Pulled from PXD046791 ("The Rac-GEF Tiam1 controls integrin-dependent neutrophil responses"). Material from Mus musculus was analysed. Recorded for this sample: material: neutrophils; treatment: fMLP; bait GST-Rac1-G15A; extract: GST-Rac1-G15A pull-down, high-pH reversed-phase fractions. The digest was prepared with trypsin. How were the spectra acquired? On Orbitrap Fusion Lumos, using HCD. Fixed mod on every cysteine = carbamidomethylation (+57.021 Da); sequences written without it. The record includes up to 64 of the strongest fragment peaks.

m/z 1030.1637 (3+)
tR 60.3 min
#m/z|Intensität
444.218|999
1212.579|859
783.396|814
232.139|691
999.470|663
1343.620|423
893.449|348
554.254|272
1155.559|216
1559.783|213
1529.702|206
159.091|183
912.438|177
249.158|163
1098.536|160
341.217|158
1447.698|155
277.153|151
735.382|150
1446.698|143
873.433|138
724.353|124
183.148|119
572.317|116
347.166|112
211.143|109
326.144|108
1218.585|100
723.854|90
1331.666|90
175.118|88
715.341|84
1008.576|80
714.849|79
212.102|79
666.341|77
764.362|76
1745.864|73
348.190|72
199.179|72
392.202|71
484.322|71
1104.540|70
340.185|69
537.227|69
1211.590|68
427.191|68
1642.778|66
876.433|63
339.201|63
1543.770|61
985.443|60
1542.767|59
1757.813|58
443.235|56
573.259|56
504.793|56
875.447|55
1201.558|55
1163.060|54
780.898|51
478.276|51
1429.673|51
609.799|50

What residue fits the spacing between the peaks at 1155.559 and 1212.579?
Observed 57.020, residue mass 57.021, matched to glycine (G).

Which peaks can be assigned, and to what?
y1 +R 175.118; y2 +G 232.139; y3 +N[Deamidated] 347.166; y4 +P 444.218; y5 +E 573.259; y7 +PL 783.396; y7 2+ 392.202; y8 +E 912.438; y9 +S 999.470; y10 +V 1098.536; y11 +G 1155.559; y12 +G 1212.579; y13 +M 1343.620; y14 +W 1529.702; y15 +I 1642.778; y16 +D 1757.813; b5 572.317; b6 +Y 735.382; b8 +GT 893.449; b10 +PN 1104.540; b11 +N 1218.585; b11 2+ 609.799; b12 +I 1331.666; b12 2+ 666.341; b13 +D 1446.698; b13 2+ 723.854; b14 +I 1559.783; b15 +W 1745.864; b15 2+ 873.433; y4-NH3 427.191; b8-H2O 875.447; b8-NH3 876.433; b11-NH3 1201.558; b13-NH3 1429.673; b13-H2O 2+ 714.849; b13-NH3 2+ 715.341; b14-NH3 1542.767; int(PL-CO) 183.148; int(PL) 211.143; int(PN) 212.102; int(PNN) 326.144; int(EPL) 340.185; int(PNNID) 554.254; imm W 159.091; b13 2+ isotope 724.353; b13 isotope 1447.698; b14-NH3 isotope 1543.770

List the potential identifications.
1. KLMAQYGTPNNIDIWMGGVSEPLEPN[Deamidated]GR	99%